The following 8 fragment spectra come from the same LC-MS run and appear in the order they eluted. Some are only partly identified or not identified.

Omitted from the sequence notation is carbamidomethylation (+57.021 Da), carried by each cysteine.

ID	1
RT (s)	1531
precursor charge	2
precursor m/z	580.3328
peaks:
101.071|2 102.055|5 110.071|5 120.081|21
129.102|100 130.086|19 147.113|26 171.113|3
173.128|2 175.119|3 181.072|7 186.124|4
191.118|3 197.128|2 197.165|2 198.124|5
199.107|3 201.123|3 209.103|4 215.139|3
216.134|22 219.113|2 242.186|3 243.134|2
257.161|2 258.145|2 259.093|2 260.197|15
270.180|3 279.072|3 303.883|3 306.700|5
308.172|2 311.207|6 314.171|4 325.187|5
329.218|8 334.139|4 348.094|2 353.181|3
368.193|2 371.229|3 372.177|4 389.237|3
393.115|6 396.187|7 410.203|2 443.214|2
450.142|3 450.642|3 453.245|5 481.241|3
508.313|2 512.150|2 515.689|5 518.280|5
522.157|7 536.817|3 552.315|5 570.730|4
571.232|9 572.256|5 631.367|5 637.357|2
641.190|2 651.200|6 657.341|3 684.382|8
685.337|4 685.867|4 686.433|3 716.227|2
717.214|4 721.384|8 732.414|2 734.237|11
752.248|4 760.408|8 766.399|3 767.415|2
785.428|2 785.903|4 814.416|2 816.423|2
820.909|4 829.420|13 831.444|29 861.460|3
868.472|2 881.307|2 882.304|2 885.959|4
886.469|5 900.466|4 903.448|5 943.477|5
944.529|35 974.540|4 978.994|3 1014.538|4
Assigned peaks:
147.113: y1+ +K
260.197: y2+ +I
389.237: y3+ +E
518.280: y4+ +E
631.367: y5+ +I
760.408: y6+ +E
831.444: y7+ +A
944.529: y8+ +L
536.817: y9++ +K
216.134: b2+ +SK
329.218: b3+ +L
900.466: b8+
129.102: y1-H2O+
130.086: y1-NH3+
242.186: y2-H2O+
371.229: y3-H2O+
814.416: y7-NH3+
198.124: b2-H2O+
199.107: b2-NH3+
311.207: b3-H2O+
314.171: LAE internal
372.177: EIE internal
443.214: AEIE internal
102.055: immonium E
Peptide candidates:
  SKLAEIEEIK - 99%
Share of listed intensity explained: 51%; Bond coverage: 9 of 9

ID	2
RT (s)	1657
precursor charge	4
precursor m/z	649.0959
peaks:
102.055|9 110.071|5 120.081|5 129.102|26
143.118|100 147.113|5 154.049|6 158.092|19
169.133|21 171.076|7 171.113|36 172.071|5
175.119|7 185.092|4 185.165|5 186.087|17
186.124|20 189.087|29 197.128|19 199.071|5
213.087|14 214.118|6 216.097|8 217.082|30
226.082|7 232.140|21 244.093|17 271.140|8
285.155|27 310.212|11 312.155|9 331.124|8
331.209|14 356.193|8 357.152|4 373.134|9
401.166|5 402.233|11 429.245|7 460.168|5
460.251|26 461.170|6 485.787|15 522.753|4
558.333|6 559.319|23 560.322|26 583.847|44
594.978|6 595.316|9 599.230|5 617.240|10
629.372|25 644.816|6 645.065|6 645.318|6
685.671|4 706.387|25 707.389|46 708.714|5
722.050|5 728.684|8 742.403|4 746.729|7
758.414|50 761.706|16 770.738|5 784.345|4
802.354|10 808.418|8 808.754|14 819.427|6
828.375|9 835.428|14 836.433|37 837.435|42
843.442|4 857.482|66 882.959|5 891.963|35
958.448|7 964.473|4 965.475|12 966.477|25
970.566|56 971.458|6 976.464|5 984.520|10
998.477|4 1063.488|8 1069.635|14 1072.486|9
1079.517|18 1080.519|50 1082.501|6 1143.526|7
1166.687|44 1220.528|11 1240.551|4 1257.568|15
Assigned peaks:
147.113: y1+ +K
402.233: y4+ +PGT
558.333: y5+ +R
629.372: y6+ +A
758.414: y7+ +E
857.482: y8+ +V
429.245: y8++
970.566: y9+ +L
485.787: y9++
1069.635: y10+ +V
1166.687: y11+ +P
583.847: y11++
742.403: y14++ +TSE
843.442: y16++ +SD
891.963: y17++ +P
594.978: y17+++
984.520: y19++ +GK
708.714: y21+++ +GV
746.729: y22+++ +N
808.418: y24+++ +NA
171.113: b2+ +AV
285.155: b3+ +N
356.193: b4+ +A
129.102: y1-H2O+
882.959: y17-H2O++
143.118: a2+
214.118: GVG internal
271.140: NGV internal
310.212: PVL internal
357.152: NANG internal
401.166: PSDT internal
617.240: PSDTSE internal
102.055: immonium E
595.316: y17+++ 13C
808.754: y24+++ 13C
Peptide candidates:
  AVNANGVGKPSDTSEPVLVEARPGTK - 99%
Share of listed intensity explained: 45%; Bond coverage: 17 of 25
Probably mixed in: SENEEFVEVGR (2+, m/z 647.80): y1+ 175.119, b2+ 217.082, y2+ 232.140, b3+ 331.124, y3+ 331.209, b4+ 460.168, y4+ 460.251, y5+ 559.319, y6+ 706.387, y7+ 835.428, y8+ 964.473

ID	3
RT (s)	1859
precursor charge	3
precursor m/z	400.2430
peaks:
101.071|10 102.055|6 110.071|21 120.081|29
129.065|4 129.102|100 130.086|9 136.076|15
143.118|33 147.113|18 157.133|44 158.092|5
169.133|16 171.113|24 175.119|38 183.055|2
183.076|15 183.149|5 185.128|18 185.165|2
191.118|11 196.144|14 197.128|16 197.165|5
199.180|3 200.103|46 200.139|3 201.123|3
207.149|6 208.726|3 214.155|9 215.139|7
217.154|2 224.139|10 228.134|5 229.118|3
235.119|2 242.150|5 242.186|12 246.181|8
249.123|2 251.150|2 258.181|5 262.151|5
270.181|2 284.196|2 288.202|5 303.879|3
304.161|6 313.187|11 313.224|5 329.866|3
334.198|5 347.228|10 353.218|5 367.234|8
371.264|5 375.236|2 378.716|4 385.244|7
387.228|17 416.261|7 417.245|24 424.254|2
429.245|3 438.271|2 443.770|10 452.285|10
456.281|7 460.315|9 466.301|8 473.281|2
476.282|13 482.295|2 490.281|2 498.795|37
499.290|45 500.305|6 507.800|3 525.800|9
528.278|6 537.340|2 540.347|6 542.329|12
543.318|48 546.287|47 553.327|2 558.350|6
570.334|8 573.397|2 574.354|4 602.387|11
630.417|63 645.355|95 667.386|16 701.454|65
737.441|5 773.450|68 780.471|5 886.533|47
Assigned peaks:
175.119: y1+ +R
304.161: y2+ +E
417.245: y3+ +L
546.287: y4+ +E
645.355: y5+ +V
773.450: y6+ +K
387.228: y6++
886.533: y7+ +L
443.770: y7++
507.800: y8++ +Q
543.318: y9++ +A
185.128: b2+ +LA
313.187: b3+ +Q
158.092: y1-NH3+
528.278: y4-H2O+
378.716: y6-NH3++
498.795: y8-H2O++
499.290: y8-NH3++
537.340: b5-NH3+
157.133: a2+
200.103: AQ internal
201.123: VE-CO internal
214.155: QL-CO internal
229.118: VE internal
242.150: QL internal
242.186: LK internal
101.071: immonium Q
102.055: immonium E
Peptide candidates:
  LAQLKVELER - 99%
Share of listed intensity explained: 47%; Bond coverage: 9 of 9

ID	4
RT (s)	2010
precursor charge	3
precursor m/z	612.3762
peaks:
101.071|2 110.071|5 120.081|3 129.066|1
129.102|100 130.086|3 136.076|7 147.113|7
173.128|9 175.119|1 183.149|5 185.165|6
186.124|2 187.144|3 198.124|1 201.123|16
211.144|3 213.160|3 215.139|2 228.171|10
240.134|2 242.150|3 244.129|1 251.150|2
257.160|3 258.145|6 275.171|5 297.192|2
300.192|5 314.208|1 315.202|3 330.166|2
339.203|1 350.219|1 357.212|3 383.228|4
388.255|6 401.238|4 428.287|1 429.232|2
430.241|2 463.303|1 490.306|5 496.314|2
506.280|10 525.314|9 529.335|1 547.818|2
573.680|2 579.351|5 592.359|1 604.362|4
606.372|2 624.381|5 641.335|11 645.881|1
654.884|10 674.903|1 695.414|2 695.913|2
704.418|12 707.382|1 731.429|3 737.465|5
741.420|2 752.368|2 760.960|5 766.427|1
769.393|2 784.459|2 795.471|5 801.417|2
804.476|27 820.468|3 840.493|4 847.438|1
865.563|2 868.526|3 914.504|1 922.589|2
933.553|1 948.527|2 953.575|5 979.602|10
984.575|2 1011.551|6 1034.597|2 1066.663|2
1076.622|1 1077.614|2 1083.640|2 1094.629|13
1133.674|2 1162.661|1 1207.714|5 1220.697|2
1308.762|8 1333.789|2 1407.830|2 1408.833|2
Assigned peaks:
147.113: y1+ +K
275.171: y2+ +Q
388.255: y3+ +L
525.314: y4+ +H
624.381: y5+ +V
737.465: y6+ +L
865.563: y7+ +K
922.589: y8+ +G
979.602: y9+ +G
490.306: y9++
1094.629: y10+ +D
547.818: y10++
1207.714: y11+ +L
604.362: y11++
1308.762: y12+ +T
654.884: y12++
1407.830: y13+ +V
704.418: y13++
760.960: y14++ +I
804.476: y15++ +S
868.526: y16++ +K
579.351: y16+++
228.171: b2+ +VK
315.202: b3+ +S
428.287: b4+ +I
606.372: b12++
129.102: y1-H2O+
130.086: y1-NH3+
257.160: y2-H2O+
258.145: y2-NH3+
1076.622: y10-H2O+
645.881: y12-H2O++
695.414: y13-H2O++
795.471: y15-H2O++
211.144: b2-NH3+
297.192: b3-H2O+
173.128: SI-CO internal
185.165: IV-CO internal
186.124: GK internal
187.144: TL-CO internal
201.123: SI internal
213.160: IV internal
215.139: TL internal
242.150: LQ internal
251.150: HL internal
300.192: SIV internal
314.208: IVT internal
330.166: TLD internal
350.219: LVH internal
401.238: SIVT internal
429.232: VTLD internal
463.303: LVHL internal
101.071: immonium Q
110.071: immonium H
695.913: y13-H2O++ 13C
1408.833: y13+ 13C
Peptide candidates:
  VKSIVTLDGGKLVHLQK - 99%
Share of listed intensity explained: 76%; Bond coverage: 16 of 16

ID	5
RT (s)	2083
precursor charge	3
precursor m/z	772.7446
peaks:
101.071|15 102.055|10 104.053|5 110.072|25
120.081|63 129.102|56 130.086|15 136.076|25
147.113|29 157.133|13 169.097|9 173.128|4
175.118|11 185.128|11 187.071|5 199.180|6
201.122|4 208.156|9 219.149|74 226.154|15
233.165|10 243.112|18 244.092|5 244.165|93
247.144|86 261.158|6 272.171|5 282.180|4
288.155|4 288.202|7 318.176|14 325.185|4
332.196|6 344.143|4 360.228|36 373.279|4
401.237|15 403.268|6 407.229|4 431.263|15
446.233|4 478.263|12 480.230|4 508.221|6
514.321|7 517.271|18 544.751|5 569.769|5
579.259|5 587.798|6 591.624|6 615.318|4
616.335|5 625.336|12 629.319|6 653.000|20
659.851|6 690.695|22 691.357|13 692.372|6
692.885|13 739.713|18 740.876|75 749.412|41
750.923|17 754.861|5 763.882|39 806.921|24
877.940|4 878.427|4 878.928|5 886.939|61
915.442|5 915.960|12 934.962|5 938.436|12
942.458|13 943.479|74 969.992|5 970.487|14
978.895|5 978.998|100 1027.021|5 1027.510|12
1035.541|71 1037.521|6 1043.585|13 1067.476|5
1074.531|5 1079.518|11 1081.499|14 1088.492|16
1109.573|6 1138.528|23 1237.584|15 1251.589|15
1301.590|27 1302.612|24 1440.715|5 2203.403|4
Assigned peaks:
147.113: y1+ +K
261.158: y3+ +GG
318.176: y4+ +G
446.233: y5+ +Q
517.271: y6+ +A
616.335: y7+ +V
1043.585: y11+
749.412: y15++
806.921: y16++ +D
886.939: y17++ +C
943.479: y18++ +L
978.998: y19++ +A
653.000: y19+++
1035.541: y20++ +L
690.695: y20+++
739.713: y21+++ +F
247.144: b2+ +VF
360.228: b3+ +L
431.263: b4+ +A
129.102: y1-H2O+
130.086: y1-NH3+
407.229: y9-NH3++
877.940: y17-H2O++
878.427: y17-NH3++
934.962: y18-NH3++
969.992: y19-H2O++
970.487: y19-NH3++
1027.021: y20-NH3++
915.442: b8-H2O+
219.149: a2+
403.268: a4+
157.133: LA-CO internal
185.128: LA internal
226.154: PK internal
332.196: FLA internal
101.071: immonium Q
120.081: immonium F
878.928: y17-NH3++ 13C
Peptide candidates:
  VFLALCDNPKDRGTIVAQGGGK - 99%
Share of listed intensity explained: 56%; Bond coverage: 14 of 21

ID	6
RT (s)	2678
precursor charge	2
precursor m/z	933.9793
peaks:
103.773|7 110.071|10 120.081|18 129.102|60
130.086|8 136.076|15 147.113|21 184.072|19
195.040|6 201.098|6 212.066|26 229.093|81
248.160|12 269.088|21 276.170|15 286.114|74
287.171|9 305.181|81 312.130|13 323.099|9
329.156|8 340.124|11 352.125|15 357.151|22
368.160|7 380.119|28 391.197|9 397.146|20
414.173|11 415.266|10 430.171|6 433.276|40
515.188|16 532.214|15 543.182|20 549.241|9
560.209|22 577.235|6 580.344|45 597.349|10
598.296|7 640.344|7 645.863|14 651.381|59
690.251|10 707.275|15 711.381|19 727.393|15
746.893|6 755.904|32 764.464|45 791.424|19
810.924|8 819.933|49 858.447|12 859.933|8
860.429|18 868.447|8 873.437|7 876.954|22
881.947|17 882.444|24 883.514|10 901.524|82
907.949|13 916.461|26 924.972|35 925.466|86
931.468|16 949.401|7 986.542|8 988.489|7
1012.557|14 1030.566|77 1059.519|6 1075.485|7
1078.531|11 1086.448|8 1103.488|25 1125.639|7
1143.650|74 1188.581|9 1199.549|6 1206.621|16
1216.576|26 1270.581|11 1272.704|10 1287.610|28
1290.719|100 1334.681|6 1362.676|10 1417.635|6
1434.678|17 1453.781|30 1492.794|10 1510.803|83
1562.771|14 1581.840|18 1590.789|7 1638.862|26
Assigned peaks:
147.113: y1+ +K
248.160: y2+ +T
305.181: y3+ +G
433.276: y4+ +K
580.344: y5+ +F
651.381: y6+ +A
764.464: y7+ +L
901.524: y8+ +H
1030.566: y9+ +E
1143.650: y10+ +L
1290.719: y11+ +F
645.863: y11++
1453.781: y12+ +Y
727.393: y12++
1510.803: y13+ +G
755.904: y13++
1581.840: y14+ +A
791.424: y14++
1638.862: y15+ +G
819.933: y15++
876.954: y16++ +N
229.093: b2+ +NN
286.114: b3+ +G
357.151: b4+ +A
414.173: b5+ +G
577.235: b6+ +Y
1103.488: b10+
1216.576: b11+ +L
1287.610: b12+ +A
1434.678: b13+ +F
1562.771: b14+ +K
129.102: y1-H2O+
130.086: y1-NH3+
287.171: y3-H2O+
415.266: y4-H2O+
883.514: y8-H2O+
1012.557: y9-H2O+
1125.639: y10-H2O+
1272.704: y11-H2O+
1492.794: y13-H2O+
746.893: y13-H2O++
810.924: y15-H2O++
868.447: y16-NH3++
212.066: b2-NH3+
269.088: b3-NH3+
340.124: b4-NH3+
397.146: b5-NH3+
560.209: b6-NH3+
707.275: b7-NH3+
949.401: b9-NH3+
1199.549: b11-NH3+
1270.581: b12-NH3+
201.098: a2+
329.156: a4+
549.241: a6+
1188.581: a11+
924.972: prec-H2O++
925.466: prec-NH3++
276.170: FK internal
368.160: GYF internal
110.071: immonium H
120.081: immonium F
136.076: immonium Y
Peptide candidates:
  NNGAGYFLEHLAFKGTK - 99%
Share of listed intensity explained: 80%; Bond coverage: 16 of 16

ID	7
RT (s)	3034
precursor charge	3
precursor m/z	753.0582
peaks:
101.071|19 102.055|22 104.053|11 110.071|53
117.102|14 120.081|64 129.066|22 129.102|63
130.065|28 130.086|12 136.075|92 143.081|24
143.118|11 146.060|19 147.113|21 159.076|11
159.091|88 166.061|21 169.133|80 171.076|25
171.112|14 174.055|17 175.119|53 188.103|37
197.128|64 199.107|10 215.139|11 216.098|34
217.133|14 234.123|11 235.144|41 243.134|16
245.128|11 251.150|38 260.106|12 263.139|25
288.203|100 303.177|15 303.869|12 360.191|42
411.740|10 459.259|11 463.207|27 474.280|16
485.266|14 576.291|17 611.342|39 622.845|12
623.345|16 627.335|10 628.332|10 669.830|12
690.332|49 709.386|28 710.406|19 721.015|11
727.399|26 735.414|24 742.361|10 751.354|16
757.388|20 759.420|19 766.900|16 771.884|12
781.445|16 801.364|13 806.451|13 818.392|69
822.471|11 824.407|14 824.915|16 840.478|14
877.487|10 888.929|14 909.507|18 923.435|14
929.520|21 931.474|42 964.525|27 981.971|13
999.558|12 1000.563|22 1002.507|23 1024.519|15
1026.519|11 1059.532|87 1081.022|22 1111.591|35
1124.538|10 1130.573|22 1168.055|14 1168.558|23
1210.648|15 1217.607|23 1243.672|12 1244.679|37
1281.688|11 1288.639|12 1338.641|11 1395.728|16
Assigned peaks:
175.119: y1+ +R
303.177: y3+ +AG
463.207: y4+ +C
576.291: y5+ +L
690.332: y6+ +N
818.392: y7+ +Q
931.474: y8+ +I
1002.507: y9+ +A
1059.532: y10+ +G
1130.573: y11+ +A
1217.607: y12+ +S
1288.639: y13+ +A
727.399: b7+
840.478: b8+ +L
485.266: b9++ +E
628.332: b13++
801.364: y7-NH3+
263.139: b5-H2O++
709.386: b7-H2O+
822.471: b8-H2O+
411.740: b8-H2O++
102.055: a1+
216.098: SAG internal
101.071: immonium Q
Peptide candidates:
  ESKTPAILEASAGAIQNLCAGR - 99%
Share of listed intensity explained: 27%; Bond coverage: 14 of 21

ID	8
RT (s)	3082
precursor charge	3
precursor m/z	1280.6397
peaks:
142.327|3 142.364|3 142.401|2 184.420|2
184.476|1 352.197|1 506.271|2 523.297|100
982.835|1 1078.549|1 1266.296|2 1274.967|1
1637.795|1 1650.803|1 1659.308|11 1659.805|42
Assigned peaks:
523.297: y5+
1659.308: b33++
352.197: y3-NH3+
506.271: y5-NH3+
1650.803: b33-NH3++
1274.967: prec-NH3+++
1659.805: b33++ 13C
Peptide candidates:
  ASPGTPGTPELRPTFSPAFSRPSAFSSLAEASDPGPPR - 60%

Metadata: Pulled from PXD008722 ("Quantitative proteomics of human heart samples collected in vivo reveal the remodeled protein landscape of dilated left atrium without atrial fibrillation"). Species of origin: Homo sapiens. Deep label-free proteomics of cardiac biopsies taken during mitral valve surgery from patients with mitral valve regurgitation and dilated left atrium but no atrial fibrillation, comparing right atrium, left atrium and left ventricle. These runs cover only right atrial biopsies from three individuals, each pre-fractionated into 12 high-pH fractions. Sample conditions: material: right atrium biopsy; clinical group: mitral valve regurgitation; fraction: 5. The digesting enzyme was trypsin. The measurements used Q Exactive as the mass spectrometer and HCD for fragmentation.